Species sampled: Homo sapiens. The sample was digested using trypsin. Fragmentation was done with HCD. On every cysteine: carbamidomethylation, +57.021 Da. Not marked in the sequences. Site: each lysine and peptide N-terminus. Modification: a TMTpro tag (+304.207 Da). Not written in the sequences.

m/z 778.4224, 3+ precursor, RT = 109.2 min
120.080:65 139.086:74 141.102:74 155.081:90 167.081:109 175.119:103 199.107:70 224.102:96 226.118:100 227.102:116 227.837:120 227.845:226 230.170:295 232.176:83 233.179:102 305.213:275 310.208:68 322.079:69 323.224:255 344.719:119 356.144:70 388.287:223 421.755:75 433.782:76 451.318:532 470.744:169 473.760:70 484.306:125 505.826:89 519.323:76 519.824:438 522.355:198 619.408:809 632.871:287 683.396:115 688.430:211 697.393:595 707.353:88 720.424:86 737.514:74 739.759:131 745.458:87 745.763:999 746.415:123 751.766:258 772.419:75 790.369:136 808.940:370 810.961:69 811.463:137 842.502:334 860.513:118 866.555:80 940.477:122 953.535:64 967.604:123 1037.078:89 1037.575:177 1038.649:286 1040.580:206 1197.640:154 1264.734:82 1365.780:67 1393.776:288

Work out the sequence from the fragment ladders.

The precursor at m/z 778.4224 with charge 3+ has a neutral mass of 2332.245 Da.

Starting from water plus a proton (19.018), the y series reads from the C-terminus:
y1 451.318: +432.300 = K(+304.21)
y2 522.355: +71.037 = A
y3 619.408: +97.053 = P
y ion 940.477: +321.069 = an unread stretch
Step from the final y ion to the whole peptide (MH+): 1392.78 = an unread stretch

Take a proton (1.007) as the start and read the b series from the N-terminus:
b1 737.514: +736.507 = K(+304.21) with the terminal +304.21
b2 866.555: +129.041 = E
b3 967.604: +101.049 = T
b4 1038.649: +71.045 = A
b6 1264.734: +226.085 = a gap that may be E + P (this step gives no order)
b7 1393.776: +129.042 = E

These singly charged ions give only part of the sequence: KETA[226.085]E[321.069]PAK.

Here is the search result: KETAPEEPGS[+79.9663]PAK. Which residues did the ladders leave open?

- PE: calculated 226.095, observed 226.085
- PGS[+79.9663]: calculated 321.073, observed 321.069
Calculated mass 2332.250 Da; observed 2332.245 Da.

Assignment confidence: very high
Fragment matches: internal PG 155.081 | internal PE-CO 199.107 | internal PE 227.102 | tag ion 305.213 | y3(2+) 310.208 | internal PGS[+79.9663] 322.079 | y4-H3PO4(2+) 344.719 | internal PEE 356.144 | y6-H3PO4(2+) 421.755 | b2(2+) 433.782 | y1 451.318 | y6(2+) 470.744 | b3(2+) 484.306 | b4(2+) 519.824 | y2 522.355 | y3 619.408 | b6(2+) 632.871 | y4-H3PO4 688.430 | b7(2+) 697.393 | b1 737.514 | precursor-H3PO4(3+) 745.763 | precursor-H2O(3+) 772.419 | y12-NH3(2+) 790.369 | b10-H3PO4(2+) 808.940 | y6-H3PO4 842.502 | b2 866.555 | y6 940.477 | b3 967.604 | b4 1038.649 | y9-H3PO4 1197.640 | b6 1264.734 | a7 1365.780 | b7 1393.776